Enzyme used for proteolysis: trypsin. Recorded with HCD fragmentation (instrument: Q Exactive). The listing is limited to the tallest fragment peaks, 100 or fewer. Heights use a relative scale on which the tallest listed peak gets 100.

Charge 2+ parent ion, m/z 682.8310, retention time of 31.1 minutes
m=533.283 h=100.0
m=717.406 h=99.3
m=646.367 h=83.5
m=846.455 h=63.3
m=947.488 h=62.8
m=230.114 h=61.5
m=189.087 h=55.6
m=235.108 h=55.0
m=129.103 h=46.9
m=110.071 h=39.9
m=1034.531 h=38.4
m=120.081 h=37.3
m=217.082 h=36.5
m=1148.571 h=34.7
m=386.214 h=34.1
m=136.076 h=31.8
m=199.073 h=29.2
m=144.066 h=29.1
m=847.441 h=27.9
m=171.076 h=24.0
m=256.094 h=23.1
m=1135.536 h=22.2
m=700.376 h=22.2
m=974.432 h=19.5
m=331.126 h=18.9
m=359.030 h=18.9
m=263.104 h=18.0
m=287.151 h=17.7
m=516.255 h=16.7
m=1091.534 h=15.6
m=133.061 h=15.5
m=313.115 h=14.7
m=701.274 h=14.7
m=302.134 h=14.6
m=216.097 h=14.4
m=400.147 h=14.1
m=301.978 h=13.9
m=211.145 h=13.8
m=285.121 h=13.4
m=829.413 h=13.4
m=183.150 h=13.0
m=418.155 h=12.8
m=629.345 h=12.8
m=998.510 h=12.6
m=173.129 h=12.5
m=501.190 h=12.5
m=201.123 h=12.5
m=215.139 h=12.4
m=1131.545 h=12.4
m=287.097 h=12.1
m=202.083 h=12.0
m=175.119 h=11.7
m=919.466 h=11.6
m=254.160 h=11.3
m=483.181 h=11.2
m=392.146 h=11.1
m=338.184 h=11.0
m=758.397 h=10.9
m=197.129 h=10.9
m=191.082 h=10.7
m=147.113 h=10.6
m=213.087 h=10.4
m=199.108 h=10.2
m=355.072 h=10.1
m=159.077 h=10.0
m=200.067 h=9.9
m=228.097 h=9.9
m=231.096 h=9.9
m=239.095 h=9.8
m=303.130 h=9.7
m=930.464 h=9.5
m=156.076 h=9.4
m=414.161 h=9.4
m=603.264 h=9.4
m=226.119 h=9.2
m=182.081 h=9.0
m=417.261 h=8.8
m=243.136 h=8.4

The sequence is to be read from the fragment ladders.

From precursor m/z 682.8310 and charge 2+, the neutral mass comes to 1363.647 Da.

The y ions, taken from the C-terminus, build up from water plus a proton (19.018):
y1 133.061: +114.043 = N
y2 230.114: +97.053 = P
y3 386.214: +156.100 = R
y4 533.283: +147.069 = F
y5 646.367: +113.084 = L/I
y6 717.406: +71.039 = A
y7 846.455: +129.049 = E
y8 947.488: +101.033 = T
y9 1034.531: +87.043 = S
y10 1091.534: +57.003 = G
y11 1148.571: +57.037 = G
Going from the last y ion to the whole peptide (MH+): 216.08 = a gap, perhaps C + L/I, or D + T, or E + S

The b series is read from the N-terminus and starts from a proton (1.007):
b2 217.082: +216.075 = a gap, perhaps C + L/I, or D + T, or E + S
b? 331.126: +114.044 = possibly N, or G + G
b? 418.155: +87.029 = S
b? 1135.536: +717.381 = a gap that this step does not resolve
How far from the last b ion to MH+ minus water? 211.11 = a gap, perhaps N + P

Reading, N- to C-terminus: [gap 216.075]GGSTEALFRPN (unresolved stretches are given as masses). Any L could be I.

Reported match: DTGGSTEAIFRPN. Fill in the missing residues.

DT accounts for the 216.075 gap (calc. 216.075).
Calculated mass 1363.637 Da; observed 1363.647 Da.

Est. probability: 99%
Labelled peaks:
120.081,F immonium
133.061,y1
159.077,TG internal
189.087,a2
199.073,b2-H2O
202.083,GGS internal
213.087,y2-NH3
216.097,TGG internal
217.082,b2
230.114,y2
231.096,TE internal
254.160,RP internal
256.094,b3-H2O
302.134,TEA internal
303.130,a4
313.115,b4-H2O
331.126,b4
386.214,y3
400.147,b5-H2O
417.261,IFR internal
418.155,b5
501.190,b6-H2O
516.255,y4-NH3
533.283,y4
629.345,y5-NH3
646.367,y5
700.376,y6-NH3
701.274,b8-H2O
717.406,y6
829.413,y7-NH3
846.455,y7
930.464,y8-NH3
947.488,y8
1034.531,y9
1091.534,y10
1131.545,y11-NH3
1135.536,b11
1148.571,y11